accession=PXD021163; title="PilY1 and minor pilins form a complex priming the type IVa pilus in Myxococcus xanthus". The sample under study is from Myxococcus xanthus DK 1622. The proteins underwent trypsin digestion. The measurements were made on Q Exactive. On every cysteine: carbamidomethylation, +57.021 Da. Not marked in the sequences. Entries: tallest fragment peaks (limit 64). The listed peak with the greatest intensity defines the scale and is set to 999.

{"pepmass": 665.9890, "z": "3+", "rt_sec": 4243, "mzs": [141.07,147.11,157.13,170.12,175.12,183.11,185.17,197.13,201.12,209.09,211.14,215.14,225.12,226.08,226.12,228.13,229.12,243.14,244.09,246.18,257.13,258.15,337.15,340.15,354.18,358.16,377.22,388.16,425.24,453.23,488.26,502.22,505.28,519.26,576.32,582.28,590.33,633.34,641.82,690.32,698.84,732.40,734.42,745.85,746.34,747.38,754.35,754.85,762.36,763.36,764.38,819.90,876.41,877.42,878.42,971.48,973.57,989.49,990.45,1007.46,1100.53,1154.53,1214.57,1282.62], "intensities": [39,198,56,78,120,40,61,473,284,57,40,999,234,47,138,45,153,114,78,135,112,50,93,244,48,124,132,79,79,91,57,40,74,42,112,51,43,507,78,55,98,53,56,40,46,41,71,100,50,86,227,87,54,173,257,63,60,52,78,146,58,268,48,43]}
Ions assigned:
* 147.11 = y1
* 246.18 = y2
* 377.22 = y3
* 505.28 = y4
* 576.32 = y5
* 633.34 = y6
* 764.38 = y7
* 878.42 = y8
* 1007.46 = y9
* 1154.53 = y10
* 1282.62 = y11
* 641.82 = y11 2+
* 698.84 = y12 2+
* 763.36 = y13 2+
* 819.90 = y14 2+
* 877.42 = y15 2+
* 243.14 = b2
* 358.16 = b3
* 989.49 = b8
* 746.34 = b13 2+
* 488.26 = y4-NH3
* 990.45 = y9-NH3
* 690.32 = y12-NH3 2+
* 754.35 = y13-H2O 2+
* 754.85 = y13-NH3 2+
* 225.12 = b2-H2O
* 340.15 = b3-H2O
* 453.23 = b4-H2O
* 582.28 = b5-H2O
* 971.48 = b8-H2O
* 1100.53 = b9-H2O
* 1214.57 = b10-H2O
* 215.14 = a2
* 201.12 = internal ID-CO
* 226.08 = internal EN-H2O
* 229.12 = internal ID
* 244.09 = internal EN
* 257.13 = internal GAQ
* 388.16 = internal MGAQ
* 519.26 = internal ENKF
Interpretation: EIDLENKFENMGAQMVK [near certain]
PTMs: none
Monoisotopic mass: 1994.9441 Da
Precursor error: +0.5 ppm
Matched intensity: 76%
Organism: Myxococcus xanthus
Stretches of unproven order: E1-I2